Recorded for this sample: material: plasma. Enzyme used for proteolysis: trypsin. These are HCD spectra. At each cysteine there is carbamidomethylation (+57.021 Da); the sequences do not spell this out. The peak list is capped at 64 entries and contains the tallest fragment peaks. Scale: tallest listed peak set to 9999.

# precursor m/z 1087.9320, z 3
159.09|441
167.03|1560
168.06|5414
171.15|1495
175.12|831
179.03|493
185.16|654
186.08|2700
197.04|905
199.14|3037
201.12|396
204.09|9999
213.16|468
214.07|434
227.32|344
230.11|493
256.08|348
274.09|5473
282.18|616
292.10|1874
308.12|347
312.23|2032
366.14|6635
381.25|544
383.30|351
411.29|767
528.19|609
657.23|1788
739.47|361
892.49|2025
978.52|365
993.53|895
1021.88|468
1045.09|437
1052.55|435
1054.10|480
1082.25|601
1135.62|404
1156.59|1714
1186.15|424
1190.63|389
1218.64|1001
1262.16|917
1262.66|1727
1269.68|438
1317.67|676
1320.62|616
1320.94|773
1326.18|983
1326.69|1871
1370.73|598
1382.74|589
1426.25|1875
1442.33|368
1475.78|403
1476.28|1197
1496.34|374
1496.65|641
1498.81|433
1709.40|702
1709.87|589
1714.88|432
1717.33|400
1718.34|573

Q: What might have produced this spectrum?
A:
- VVLVSLQSGYLFIQTDKTIYTPGSTVLYR | 99%

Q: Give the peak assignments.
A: 171.15 = a2; 175.12 = y1; 199.14 = b2; 308.12 = SGY internal; 312.23 = b3; 383.30 = a4; 411.29 = b4; 739.47 = b7; 892.49 = y8; 978.52 = y17(2+); 993.53 = y9; 1021.88 = y27(3+); 1045.09 = b19-NH3(2+); 1082.25 = p-NH3(3+); 1156.59 = y10; 1218.64 = y21(2+); 1262.16 = y22(2+); 1262.66 = y22(2+) isotope; 1269.68 = y11; 1317.67 = y23-NH3(2+); 1326.18 = y23(2+); 1326.69 = y23(2+) isotope; 1370.73 = y12; 1382.74 = y24(2+); 1426.25 = y25(2+); 1475.78 = y26(2+); 1476.28 = y26(2+) isotope; 1498.81 = y13; 1714.88 = y15